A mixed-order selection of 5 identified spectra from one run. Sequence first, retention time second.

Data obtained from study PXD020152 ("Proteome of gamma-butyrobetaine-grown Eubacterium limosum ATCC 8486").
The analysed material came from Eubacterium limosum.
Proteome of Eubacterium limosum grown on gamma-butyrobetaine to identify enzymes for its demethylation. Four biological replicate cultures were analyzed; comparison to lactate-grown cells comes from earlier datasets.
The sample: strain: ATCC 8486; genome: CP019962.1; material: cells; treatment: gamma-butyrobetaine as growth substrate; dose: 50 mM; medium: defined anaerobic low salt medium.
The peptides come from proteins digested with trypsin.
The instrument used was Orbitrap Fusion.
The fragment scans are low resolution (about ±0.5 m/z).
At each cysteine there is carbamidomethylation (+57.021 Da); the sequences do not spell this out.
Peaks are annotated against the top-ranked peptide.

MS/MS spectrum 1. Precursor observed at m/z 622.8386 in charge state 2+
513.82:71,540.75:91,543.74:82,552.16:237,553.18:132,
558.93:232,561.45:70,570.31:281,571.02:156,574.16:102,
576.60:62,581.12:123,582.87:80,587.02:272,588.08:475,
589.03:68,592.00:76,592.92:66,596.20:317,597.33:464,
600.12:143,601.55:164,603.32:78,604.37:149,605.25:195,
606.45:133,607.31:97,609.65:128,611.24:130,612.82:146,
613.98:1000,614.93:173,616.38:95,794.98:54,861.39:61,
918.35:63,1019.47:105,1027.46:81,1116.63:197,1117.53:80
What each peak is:
861.39,y7+
918.35,y8+ +G
1019.47,y9+ +T
1116.63,y10+ +P
558.93,y10++
1027.46,b9+
613.98,p-H2O++
1117.53,y10+ isotope
Candidate peptides:
* KPTGAFYYVAK - 99%
Elution time: 24.7 minutes

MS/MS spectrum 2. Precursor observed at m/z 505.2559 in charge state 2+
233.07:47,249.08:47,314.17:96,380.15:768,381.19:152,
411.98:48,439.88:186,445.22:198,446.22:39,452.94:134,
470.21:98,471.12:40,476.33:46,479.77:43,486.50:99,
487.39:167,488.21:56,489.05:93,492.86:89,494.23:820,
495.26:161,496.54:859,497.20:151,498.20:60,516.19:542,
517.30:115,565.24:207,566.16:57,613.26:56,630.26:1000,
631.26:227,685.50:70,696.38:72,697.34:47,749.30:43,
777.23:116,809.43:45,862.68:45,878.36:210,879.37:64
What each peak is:
233.07,y2+ +TI
380.15,y3+ +F
494.23,y4+ +N
565.24,y5+ +A
696.38,y6+ +M
809.43,y7+ +I
314.17,b3+ +AEI
445.22,b4+ +M
516.19,b5+ +A
630.26,b6+ +N
777.23,b7+ +F
878.36,b8+ +T
476.33,y4-H2O+
613.26,b6-NH3+
749.30,a7+
496.54,p-H2O++
497.20,p-NH3++
381.19,y3+ isotope
446.22,b4+ isotope
495.26,y4+ isotope
517.30,b5+ isotope
566.16,y5+ isotope
631.26,b6+ isotope
879.37,b8+ isotope
Candidate peptides:
* AEIMANFTI - 99%
Elution time: 36.4 minutes

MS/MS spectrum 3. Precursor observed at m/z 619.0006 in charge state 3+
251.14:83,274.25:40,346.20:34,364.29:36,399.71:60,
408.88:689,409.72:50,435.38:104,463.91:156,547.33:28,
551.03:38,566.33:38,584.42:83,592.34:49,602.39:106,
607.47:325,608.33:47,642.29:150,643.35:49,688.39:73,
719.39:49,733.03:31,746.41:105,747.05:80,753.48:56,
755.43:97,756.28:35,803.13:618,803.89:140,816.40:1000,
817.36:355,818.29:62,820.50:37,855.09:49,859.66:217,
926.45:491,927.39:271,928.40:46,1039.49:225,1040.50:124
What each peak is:
547.33,y4+
274.25,y4++
719.39,y6+ +GD
816.40,y7+ +P
408.88,y7++
551.03,y11++
607.47,y12++ +I
746.41,y14++ +YD
803.13,y15++ +I
859.66,y16++ +L
251.14,b2+ +HL
364.29,b3+ +I
642.29,b5+ +YD
755.43,b6+ +I
435.38,b8++ +GG
926.45,b9+ +G
463.91,b9++
1039.49,b10+ +I
733.03,b14++
855.09,b16++ +PF
346.20,b3-H2O+
643.35,b5+ isotope
756.28,b6+ isotope
817.36,y7+ isotope
927.39,b9+ isotope
1040.50,b10+ isotope
Candidate peptides:
* HLIYDIGGGIPGDRPFK - 99%
Elution time: 29.5 minutes

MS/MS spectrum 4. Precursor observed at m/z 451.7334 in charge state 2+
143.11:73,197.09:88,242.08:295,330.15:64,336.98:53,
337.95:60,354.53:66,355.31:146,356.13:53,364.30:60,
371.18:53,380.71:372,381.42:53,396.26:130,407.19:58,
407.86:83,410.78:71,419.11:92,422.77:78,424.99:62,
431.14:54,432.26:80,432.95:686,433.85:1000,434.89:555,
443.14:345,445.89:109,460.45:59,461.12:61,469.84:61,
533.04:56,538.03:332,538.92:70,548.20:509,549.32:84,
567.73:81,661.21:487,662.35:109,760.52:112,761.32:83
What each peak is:
419.11,y3+ +EDR
548.20,y4+ +E
661.21,y5+ +I
760.52,y6+ +V
380.71,y6++
143.11,b2+ +AA
242.08,b3+ +V
355.31,b4+ +I
443.14,p-H2O++
549.32,y4+ isotope
662.35,y5+ isotope
Candidate peptides:
* AAVIEEDR - 99%
Elution time: 20.3 minutes

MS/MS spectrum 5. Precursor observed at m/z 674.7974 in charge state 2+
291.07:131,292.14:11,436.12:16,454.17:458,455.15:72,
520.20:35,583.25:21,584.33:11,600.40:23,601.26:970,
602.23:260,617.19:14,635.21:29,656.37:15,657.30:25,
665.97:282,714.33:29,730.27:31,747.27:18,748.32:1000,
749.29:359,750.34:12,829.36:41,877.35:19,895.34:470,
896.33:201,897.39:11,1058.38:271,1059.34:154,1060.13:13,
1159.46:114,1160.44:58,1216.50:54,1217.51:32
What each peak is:
291.07,y3+ +TGN
454.17,y4+ +Y
601.26,y5+ +F
714.33,y6+ +I
829.36,y7+ +D
520.20,b4+
635.21,b5+ +D
748.32,b6+ +I
895.34,b7+ +F
1058.38,b8+ +Y
1159.46,b9+ +T
1216.50,b10+ +G
436.12,y4-H2O+
583.25,y5-H2O+
617.19,b5-H2O+
730.27,b6-H2O+
877.35,b7-H2O+
665.97,p-H2O++
455.15,y4+ isotope
602.23,y5+ isotope
749.29,b6+ isotope
896.33,b7+ isotope
1059.34,b8+ isotope
1160.44,b9+ isotope
1217.51,b10+ isotope
Candidate peptides:
* WFGEDIFYTGN - 99%
Elution time: 40.2 minutes